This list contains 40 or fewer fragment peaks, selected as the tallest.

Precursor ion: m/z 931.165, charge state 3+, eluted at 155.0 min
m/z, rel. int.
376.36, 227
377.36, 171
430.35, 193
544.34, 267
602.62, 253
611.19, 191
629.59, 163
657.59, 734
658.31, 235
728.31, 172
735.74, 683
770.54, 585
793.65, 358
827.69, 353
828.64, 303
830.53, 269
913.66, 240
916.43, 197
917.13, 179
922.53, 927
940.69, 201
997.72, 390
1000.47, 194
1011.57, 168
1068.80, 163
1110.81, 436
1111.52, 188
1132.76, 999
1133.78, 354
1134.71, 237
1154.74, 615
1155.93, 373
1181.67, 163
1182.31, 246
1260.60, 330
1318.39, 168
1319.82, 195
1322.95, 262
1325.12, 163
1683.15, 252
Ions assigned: none made
Likeliest peptide: unassigned
Neutral mass: 2790.473 Da

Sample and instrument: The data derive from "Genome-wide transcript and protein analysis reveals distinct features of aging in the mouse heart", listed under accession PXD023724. Sample: Mus musculus. Cross-sectional aging study of hearts from genetically diverse Diversity Outbred mice at 6, 12 and 18 months of age, combining transcriptome and TMT proteome data to find age-related changes and genetic loci modulating them. Ten mice of mixed age and sex were labelled per TMT 10-plex batch, and each batch was fractionated. Sample details: strain: Diversity Outbred; material: heart; mixed in run: 10 mice of ages 6, 12 and 18 months, both sexes. The digest was prepared with trypsin. Note that the data were acquired on Orbitrap Fusion with CID fragmentation. The fragment scans are low resolution (about ±0.5 m/z).